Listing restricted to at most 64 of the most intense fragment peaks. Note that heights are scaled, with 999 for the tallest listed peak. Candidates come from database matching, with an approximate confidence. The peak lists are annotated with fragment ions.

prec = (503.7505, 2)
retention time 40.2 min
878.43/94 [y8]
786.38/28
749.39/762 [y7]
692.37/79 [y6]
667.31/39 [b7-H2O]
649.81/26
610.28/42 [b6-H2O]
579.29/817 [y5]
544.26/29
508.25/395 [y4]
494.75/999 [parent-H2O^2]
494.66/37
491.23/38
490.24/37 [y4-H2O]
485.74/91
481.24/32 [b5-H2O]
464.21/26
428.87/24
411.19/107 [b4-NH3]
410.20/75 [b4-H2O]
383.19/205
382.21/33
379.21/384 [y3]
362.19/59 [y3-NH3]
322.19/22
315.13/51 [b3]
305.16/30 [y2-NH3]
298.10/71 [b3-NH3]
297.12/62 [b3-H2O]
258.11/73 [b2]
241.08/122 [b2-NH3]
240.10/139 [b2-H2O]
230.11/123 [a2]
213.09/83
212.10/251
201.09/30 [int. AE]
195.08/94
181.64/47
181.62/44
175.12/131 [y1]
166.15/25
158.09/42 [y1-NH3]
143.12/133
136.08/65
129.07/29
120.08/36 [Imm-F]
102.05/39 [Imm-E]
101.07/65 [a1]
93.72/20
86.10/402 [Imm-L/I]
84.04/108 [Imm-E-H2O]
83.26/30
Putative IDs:
1. QEGLAEGFR (prob. 99%)
Mods: none; Elemental formula: C43H67N13O15; Monoisotopic mass: 1005.4880 Da; Precursor error: -1.5 ppm; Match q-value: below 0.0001; Residues the ladder does not order: G7-F8

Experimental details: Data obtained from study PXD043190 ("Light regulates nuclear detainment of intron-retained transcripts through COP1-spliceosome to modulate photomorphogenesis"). The specimen is from Arabidopsis thaliana. The study asks how light and the E3 ligase COP1 control intron retention and nuclear detainment of intron-retained transcripts through the spliceosome during Arabidopsis seedling photomorphogenesis. For this proteomics part, tagged dominant cop1-6 suppressor proteins (DCS1–DCS6) were immunoprecipitated from overexpression lines, and co-purified proteins were identified to define the DCS interactomes and their links to the spliceosome. Recorded for this sample: genotype: DCS1 overexpression (YFP tag); treatment: immunoprecipitation bait DCS1 (YFP tag). Proteolytic enzyme: trypsin. Setup: Orbitrap Fusion, HCD.